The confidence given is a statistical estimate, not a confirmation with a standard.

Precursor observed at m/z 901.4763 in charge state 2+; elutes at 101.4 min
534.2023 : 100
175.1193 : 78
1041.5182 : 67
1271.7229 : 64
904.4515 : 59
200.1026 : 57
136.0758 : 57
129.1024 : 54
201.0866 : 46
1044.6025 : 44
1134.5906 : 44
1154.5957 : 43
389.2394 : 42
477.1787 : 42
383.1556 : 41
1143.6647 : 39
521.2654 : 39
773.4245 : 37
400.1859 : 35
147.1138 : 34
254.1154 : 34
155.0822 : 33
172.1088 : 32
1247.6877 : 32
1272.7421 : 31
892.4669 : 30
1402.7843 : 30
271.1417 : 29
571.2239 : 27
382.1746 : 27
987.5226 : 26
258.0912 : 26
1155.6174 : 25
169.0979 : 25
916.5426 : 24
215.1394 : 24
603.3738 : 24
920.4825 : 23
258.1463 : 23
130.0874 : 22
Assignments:
m/z 129.10: y1-H2O
m/z 130.09: y1-NH3
m/z 147.11: y1
m/z 172.11: a2
m/z 200.10: b2
m/z 201.09: int. AE
m/z 215.14: int. IT
m/z 254.12: b3-NH3
m/z 258.15: y2-H2O
m/z 271.14: b3
m/z 382.17: b4-H2O
m/z 383.16: b4-NH3
m/z 389.24: y3
m/z 400.19: b4
m/z 571.22: b6-NH3
m/z 603.37: y5
m/z 892.47: precursor-H2O²⁺
m/z 916.54: y8
m/z 1044.60: y9
m/z 1143.66: y10
m/z 1271.72: y12
m/z 1402.78: y13
Suggested sequence: QAAEMGAVQEAITILEK
Confidence: confident
Calculated mass: 1800.9292 Da; Mass error: +4.9 ppm; Matched intensity: 50%; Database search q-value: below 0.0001; From protein: Chain length determinant family protein (MXAN_7421, Q1CVP6); Residues: 217-233

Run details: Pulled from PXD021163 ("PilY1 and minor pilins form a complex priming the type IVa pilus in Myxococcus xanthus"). The sample originates from Myxococcus xanthus DK 1622. Recorded for this sample: strain: DK1622 derivative. Proteins were proteolysed with trypsin. MS instrument: Q Exactive.